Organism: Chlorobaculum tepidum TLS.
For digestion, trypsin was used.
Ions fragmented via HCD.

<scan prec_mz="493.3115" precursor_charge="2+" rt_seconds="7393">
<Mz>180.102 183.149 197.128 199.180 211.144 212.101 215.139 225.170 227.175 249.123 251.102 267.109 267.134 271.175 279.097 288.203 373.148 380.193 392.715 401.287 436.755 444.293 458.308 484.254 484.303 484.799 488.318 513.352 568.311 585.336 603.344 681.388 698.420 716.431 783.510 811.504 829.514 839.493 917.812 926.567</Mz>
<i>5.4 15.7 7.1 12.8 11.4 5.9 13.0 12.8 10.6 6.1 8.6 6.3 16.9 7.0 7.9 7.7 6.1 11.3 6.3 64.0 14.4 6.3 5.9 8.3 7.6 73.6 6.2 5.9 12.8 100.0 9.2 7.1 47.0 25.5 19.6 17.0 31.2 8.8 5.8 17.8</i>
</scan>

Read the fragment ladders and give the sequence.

The neutral mass of the precursor (m/z 493.3115, 2+) is 984.608 Da.

y ladder as read from the C-terminus, with water plus a proton (19.018) as the base:
y2 288.203: +269.185 = possibly L/I + R
y3 401.287: +113.084 = L/I
y5 603.344: +202.057 = possibly D + S
y6 716.431: +113.087 = L/I
y7 829.514: +113.083 = L/I
Step from the last y ion to MH+: 156.10 = R

b ladder as read from the N-terminus, with a proton (1.007) as the base:
b(n) 585.336: +584.329 = a gap, not read here
b(n) 698.420: +113.084 = L/I
b(n) 811.504: +113.084 = L/I
Difference between MH+ less water and the last b ion: 156.10 = R

Sequence with mass gaps: RLL[202.057 Da]LLR. L is written for L/I.

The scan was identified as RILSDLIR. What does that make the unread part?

SD accounts for the 202.057 gap (calc. 202.059).
The whole peptide comes to 984.608 Da, against 984.608 measured.

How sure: 0.99
Annotated peaks: 199.180 -> int(IL-CO), 227.175 -> int(IL), 271.175 -> y_2-NH3, 288.203 -> y_2, 401.287 -> y_3, 484.303 -> precursor-H2O 2+, 484.799 -> precursor-NH3 2+, 568.311 -> b_5-NH3, 585.336 -> b_5, 603.344 -> y_5, 681.388 -> b_6-NH3, 698.420 -> b_6, 716.431 -> y_6, 783.510 -> a_7, 811.504 -> b_7, 829.514 -> y_7